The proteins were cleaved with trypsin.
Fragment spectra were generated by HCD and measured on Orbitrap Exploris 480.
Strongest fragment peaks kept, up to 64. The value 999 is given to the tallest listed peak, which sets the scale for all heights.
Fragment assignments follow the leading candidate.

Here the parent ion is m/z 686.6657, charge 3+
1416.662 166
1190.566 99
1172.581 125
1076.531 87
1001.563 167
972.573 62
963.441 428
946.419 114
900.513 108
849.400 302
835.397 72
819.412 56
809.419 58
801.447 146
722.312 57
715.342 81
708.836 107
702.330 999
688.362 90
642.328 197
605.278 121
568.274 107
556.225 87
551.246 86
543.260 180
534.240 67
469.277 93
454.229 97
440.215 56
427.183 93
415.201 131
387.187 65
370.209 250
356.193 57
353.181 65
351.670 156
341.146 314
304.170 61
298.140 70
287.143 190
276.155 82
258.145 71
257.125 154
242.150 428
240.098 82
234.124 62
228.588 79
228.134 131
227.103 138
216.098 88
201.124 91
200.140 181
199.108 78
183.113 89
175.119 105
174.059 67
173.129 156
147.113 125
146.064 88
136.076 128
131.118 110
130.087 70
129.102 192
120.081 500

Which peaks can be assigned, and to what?
147.113: y1 +K | 276.155: y2 +E | 534.240: y4 +EE | 605.278: y5 +A | 702.330: y6 +P | 351.670: y6^2 | 849.400: y7 +F | 963.441: y8 +N | 1076.531: y9 +I | 1190.566: y10 +N | 1416.662: y12 +PE | 708.836: y12^2 | 174.059: b1 +[Acetyl]-M | 287.143: b2 +L | 415.201: b3 +Q | 543.260: b4 +Q | 642.328: b5 +V | 129.102: y1-H2O | 130.087: y1-NH3 | 258.145: y2-H2O | 387.187: y3-H2O | 946.419: y8-NH3 | 146.064: a1 | 199.108: internal PE-CO | 200.140: internal QV-CO | 227.103: internal PE | 228.134: internal QV | 242.150: internal LQ | 257.125: internal QQ | 298.140: internal PAE | 341.146: internal PEN | 356.193: internal QQV | 370.209: internal LQQ | 427.183: internal PAEE | 440.215: internal VPEN | 454.229: internal QVPE | 469.277: internal LQQV | 556.225: internal PAEEE | 568.274: internal PENIN | 715.342: internal PENINF | 120.081: F immonium

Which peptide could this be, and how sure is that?
[Acetyl]-MLQQVPENINFPAEEEK
How sure: 0.99

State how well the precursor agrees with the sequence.
From the calculated m/z, 686.6665, an error of -1.1 ppm follows.

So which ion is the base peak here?
The identity of the m/z 702.330 peak is y6: the last 6 residues (PAEEEK), charge 1+.